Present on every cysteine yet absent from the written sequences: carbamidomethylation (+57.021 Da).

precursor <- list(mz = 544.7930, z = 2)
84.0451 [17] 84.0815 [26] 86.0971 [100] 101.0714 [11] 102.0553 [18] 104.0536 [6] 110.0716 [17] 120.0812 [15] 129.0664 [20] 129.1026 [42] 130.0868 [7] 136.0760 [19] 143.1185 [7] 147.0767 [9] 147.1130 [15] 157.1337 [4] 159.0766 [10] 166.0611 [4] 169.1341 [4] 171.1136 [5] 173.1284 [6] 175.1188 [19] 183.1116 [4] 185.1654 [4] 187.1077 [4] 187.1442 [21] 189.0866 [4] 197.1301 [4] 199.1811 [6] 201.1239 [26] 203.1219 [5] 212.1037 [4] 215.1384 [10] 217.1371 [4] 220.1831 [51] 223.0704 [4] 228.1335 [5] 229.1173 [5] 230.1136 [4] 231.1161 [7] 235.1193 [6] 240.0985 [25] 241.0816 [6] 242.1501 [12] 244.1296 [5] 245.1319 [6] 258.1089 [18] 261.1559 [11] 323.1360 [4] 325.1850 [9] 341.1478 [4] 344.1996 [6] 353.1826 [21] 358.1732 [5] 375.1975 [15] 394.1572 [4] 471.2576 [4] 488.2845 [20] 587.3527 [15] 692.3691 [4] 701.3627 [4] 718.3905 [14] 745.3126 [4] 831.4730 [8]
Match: EQIMVLNNK
Est. probability: 0.99
Modifications: none; Formula: C46H81N13O15S; Theoretical neutral mass: 1087.5696 Da; Mass error: +1.7 ppm; Intensity explained: 59%; Bonds covered: 7 of 8; Order not fixed by the main ion series: E1-Q2
Annotated peaks:
- 86.0971: imm(L/I)
- 129.1026: y1-H2O
- 84.0815: imm(K-NH3)
- 240.0985: b2-H2O
- 353.1826: b3-H2O
- 488.2845: y4
- 102.0553: a1
- 258.1089: b2
- 84.0451: imm(E-H2O)
- 375.1975: y3
- 147.1130: y1
- 587.3527: y5
- 718.3905: y6
- 242.1501: internal QI
- 101.0714: imm(Q)
- 261.1559: y2
- 831.4730: y7
- 130.0868: y1-NH3
- 231.1161: internal MV
- 245.1319: internal IM
- 241.0816: b2-NH3
- 344.1996: internal IMV
- 104.0536: imm(M)
- 228.1335: internal LN
- 358.1732: y3-NH3
- 203.1219: internal MV-CO
- 244.1296: y2-NH3
- 230.1136: a2
- 471.2576: y4-NH3
- 217.1371: internal IM-CO
- 701.3627: y6-NH3

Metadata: The protease used was trypsin. Spectra were recorded on Q Exactive HF using HCD fragmentation.